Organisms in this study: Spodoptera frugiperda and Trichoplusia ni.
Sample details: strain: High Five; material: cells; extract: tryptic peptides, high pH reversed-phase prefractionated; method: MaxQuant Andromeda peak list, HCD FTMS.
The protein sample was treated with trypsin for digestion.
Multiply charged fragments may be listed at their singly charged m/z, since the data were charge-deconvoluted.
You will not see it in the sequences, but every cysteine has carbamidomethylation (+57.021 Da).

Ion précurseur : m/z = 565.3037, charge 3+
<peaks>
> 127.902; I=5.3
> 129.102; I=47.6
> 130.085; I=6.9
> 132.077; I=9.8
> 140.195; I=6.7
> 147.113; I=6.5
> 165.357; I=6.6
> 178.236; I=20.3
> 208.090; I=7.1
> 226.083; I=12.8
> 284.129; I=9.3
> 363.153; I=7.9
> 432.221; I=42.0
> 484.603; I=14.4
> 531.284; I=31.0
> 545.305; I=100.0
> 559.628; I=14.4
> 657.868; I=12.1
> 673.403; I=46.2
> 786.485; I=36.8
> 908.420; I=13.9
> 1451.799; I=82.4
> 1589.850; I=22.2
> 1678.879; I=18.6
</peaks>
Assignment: NQHENTALLKIEGAR
Estimated probability: 90%
Could also be: none in contention
Bond coverage: 6 of 14
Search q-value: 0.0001
Organism: Trichoplusia ni
Residues the ladder does not order: N1-Q2, E4-L8, E12-R15
Assignments:
226.083  b_2-NH3
432.221  y_4
484.603  y_13^3+
545.305  y_5
559.628  prec-NH3^3+
657.868  y_12^2+
673.403  y_6
786.485  y_7
908.420  b_8
1451.799  y_13